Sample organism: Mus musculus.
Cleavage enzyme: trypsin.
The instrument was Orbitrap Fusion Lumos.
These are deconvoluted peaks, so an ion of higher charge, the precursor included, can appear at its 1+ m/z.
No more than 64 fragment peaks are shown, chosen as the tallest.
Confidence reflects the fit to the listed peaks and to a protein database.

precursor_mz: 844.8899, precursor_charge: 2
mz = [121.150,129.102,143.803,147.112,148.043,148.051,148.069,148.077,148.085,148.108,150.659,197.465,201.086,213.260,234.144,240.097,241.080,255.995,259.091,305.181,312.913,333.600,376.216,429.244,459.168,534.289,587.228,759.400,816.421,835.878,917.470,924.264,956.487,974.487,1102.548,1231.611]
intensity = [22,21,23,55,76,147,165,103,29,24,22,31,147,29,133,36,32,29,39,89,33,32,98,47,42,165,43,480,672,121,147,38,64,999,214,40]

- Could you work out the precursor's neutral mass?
  1687.765 Da [(m/z − 1.00728) × 2].

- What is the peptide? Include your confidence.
  AEEEQQGTGPGAGTAASK
Chance of being right: 0.99

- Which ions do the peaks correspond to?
  147.112  y1
234.144  y2
305.181  y3
376.216  y4
534.289  y6
759.400  y9
816.421  y10
917.470  y11
974.487  y12
1102.548  y13
201.086  b2
459.168  b4
587.228  b5
129.102  y1-H2O
956.487  y12-H2O
835.878  precursor-H2O 2+
241.080  int. EE-H2O
259.091  int. EE

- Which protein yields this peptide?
  Rho GTPase-activating protein 45 (Arhgap45, Q3TBD2), residues 425 to 442.

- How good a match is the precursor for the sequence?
  +0.2 ppm, based on a calculated m/z of 844.8897.

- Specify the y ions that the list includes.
  y1, y2, y3, y4, y6, y9, y10, y11, y12 and y13.

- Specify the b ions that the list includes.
  b2, b4 and b5.